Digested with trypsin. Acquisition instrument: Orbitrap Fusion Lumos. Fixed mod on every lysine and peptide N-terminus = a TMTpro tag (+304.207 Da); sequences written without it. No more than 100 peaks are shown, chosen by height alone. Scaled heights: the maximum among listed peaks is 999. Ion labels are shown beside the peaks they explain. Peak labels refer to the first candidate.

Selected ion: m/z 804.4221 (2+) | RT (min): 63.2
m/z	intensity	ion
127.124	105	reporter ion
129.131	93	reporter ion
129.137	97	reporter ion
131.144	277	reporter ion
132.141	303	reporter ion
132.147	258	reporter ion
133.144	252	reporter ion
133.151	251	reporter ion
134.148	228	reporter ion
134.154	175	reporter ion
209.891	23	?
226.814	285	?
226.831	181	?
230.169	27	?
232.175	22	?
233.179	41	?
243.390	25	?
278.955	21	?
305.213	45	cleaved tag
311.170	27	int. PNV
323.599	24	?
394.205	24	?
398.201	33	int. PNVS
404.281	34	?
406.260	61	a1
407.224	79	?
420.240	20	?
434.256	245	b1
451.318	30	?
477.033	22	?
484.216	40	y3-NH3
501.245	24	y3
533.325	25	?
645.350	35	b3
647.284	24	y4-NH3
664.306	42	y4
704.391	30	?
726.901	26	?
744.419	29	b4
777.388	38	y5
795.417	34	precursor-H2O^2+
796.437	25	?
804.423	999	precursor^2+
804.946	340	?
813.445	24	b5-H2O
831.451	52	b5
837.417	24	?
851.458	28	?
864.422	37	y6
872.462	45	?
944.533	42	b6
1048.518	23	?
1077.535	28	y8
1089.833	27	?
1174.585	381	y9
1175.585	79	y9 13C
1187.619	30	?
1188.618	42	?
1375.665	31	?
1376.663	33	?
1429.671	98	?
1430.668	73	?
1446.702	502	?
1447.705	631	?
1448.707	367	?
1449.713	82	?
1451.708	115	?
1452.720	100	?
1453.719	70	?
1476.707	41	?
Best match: EPNVSIYYYR, 99%
Explained intensity: 54%
Bond coverage: 7 of 9
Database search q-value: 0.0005
Order not fixed by the main ion series: Y8-R10